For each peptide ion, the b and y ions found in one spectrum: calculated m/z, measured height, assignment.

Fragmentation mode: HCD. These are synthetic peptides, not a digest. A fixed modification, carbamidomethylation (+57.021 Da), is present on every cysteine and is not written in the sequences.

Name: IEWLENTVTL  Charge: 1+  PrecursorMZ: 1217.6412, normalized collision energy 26
429.2133 / 100 = b3, 886.4305 / 99 = b7,
985.4989 / 74 = b8, 671.3399 / 70 = b5,
542.2973 / 42 = b4, 785.3828 / 37 = b6,
1086.5466 / 30 = b9, 975.5146 / 20 = y8,
243.1339 / 15 = b2, 676.3512 / 13 = y6,
547.3086 / 8 = y5, 789.4352 / 6 = y7

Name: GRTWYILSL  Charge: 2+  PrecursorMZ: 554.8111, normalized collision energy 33
777.4042 / 100 = b6, 219.1339 / 69 = y2,
664.3202 / 60 = b5, 890.4883 / 57 = b7,
132.1019 / 26 = y1, 977.5203 / 13 = b8,
501.2568 / 6 = b4, 332.2180 / 5 = y3,
332.6637 / 3 = b5²⁺, 389.2057 / 3 = b6²⁺,
214.1299 / 2 = b2, 315.1775 / 2 = b3,
489.2638 / 1 = b8²⁺

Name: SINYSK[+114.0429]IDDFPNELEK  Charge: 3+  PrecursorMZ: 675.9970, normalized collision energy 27
729.3777 / 100 = y6, 913.4338 / 46 = y14²⁺,
201.1234 / 39 = b2, 1106.5000 / 39 = y9,
774.8807 / 33 = y12²⁺, 365.1925 / 27 = y6²⁺,
876.4462 / 24 = y7, 856.4123 / 23 = y13²⁺,
1219.5841 / 23 = y10, 315.1663 / 20 = b3,
991.4731 / 20 = y8, 731.3646 / 18 = y11²⁺,
632.3250 / 10 = y5, 147.1128 / 8 = y1,
389.2395 / 8 = y3, 276.1554 / 6 = y2,
438.7267 / 6 = y7²⁺, 478.2296 / 4 = b4,
518.2820 / 4 = y4, 807.3995 / 4 = b6,
1150.5375 / 4 = b9, 1548.7540 / 4 = y12,
565.2617 / 3 = b5, 1461.7220 / 3 = y11,
920.4836 / 2 = b7, 1297.6060 / 2 = b10,
575.7724 / 1 = b9²⁺